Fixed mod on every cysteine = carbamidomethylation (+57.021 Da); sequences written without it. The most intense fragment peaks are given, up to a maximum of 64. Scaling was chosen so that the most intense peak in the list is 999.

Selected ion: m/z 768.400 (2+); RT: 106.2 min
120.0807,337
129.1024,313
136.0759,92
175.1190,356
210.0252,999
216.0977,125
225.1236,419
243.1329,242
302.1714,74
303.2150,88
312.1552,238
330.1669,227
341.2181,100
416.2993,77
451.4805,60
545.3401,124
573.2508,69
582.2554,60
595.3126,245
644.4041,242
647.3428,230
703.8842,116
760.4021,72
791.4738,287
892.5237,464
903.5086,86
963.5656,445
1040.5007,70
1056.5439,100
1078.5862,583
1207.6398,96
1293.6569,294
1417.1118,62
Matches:
- (+42.01)-SLSQDATFVELKR	0.90
PTMs: acetylation on the N-terminus | Molecular formula: C67H110N18O23 | Backbone bonds with an ion: 12 of 12 | Species: Caenorhabditis elegans | Neutral mass: 1534.785 Da | Order not shown by the fragments: none
Matched peaks: y1 +R = 175.12 | y2 +K = 303.22 | y3 +L = 416.30 | y4 +E = 545.34 | y5 +V = 644.40 | y6 +F = 791.47 | y7 +T = 892.52 | y8 +A = 963.57 | y9 +D = 1078.59 | y11 +SQ = 1293.66 | y11^2 = 647.34 | y12^2 +L = 703.88 | b2 +(+42.01)-SL = 243.13 | b3 +S = 330.17 | b5 +QD = 573.25 | y10-NH3^2 = 595.31 | b2-H2O = 225.12 | b3-H2O = 312.16 | a3 = 302.17 | internal SQ = 216.10 | Imm-F = 120.08

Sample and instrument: Sample: Caenorhabditis elegans. Sample details: material: whole worms; extract: tryptic digest of worm lysate. Protein digestion was performed with trypsin. Mass spectrometer: Q Exactive.